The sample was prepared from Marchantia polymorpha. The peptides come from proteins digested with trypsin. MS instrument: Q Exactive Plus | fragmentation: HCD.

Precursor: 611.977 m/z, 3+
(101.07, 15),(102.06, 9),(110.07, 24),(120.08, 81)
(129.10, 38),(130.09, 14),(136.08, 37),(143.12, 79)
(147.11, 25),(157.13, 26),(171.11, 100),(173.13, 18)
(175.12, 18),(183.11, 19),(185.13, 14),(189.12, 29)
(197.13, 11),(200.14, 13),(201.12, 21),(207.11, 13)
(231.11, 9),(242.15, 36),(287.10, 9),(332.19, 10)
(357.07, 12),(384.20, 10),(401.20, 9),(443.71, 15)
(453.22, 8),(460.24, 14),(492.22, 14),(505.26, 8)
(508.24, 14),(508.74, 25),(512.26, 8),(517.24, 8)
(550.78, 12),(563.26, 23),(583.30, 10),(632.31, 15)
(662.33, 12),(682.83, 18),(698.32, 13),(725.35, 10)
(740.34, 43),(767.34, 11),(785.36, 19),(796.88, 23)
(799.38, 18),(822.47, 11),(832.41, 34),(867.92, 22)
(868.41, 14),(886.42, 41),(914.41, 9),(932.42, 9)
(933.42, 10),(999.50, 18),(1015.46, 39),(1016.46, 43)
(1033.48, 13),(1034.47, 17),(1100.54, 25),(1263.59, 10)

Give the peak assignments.
147.11: y1 | 332.19: y3 | 492.22: y4 | 563.26: y5 | 662.33: y6 | 799.38: y7 | 886.42: y8 | 443.71: y8++ | 999.50: y9 | 1100.54: y10 | 550.78: y10++ | 632.31: y11++ | 682.83: y12++ | 740.34: y13++ | 796.88: y14++ | 832.41: y15++ | 867.92: y16++ | 171.11: b2 | 242.15: b3 | 129.10: y1-H2O | 130.09: y1-NH3 | 868.41: y8-H2O | 143.12: a2 | 157.13: internal AL-CO | 173.13: internal IS-CO | 183.11: internal IS-H2O | 185.13: internal AL | 201.12: internal IS | 401.20: internal ALDT | 101.07: imm(Q) | 110.07: imm(H) | 136.08: imm(Y)

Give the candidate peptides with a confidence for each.
  VAALDTYTISHVAC[+57.0215]GQK (confident, 99%)

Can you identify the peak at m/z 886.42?
The peak at m/z 886.42 is assigned to y8, which represents the last 8 residues (SHVACGQK), charge 1+.

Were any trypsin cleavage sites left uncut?
None.

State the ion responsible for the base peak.
The signal at m/z 171.11 is annotated b2: the first 2 residues (VA), charge 1+.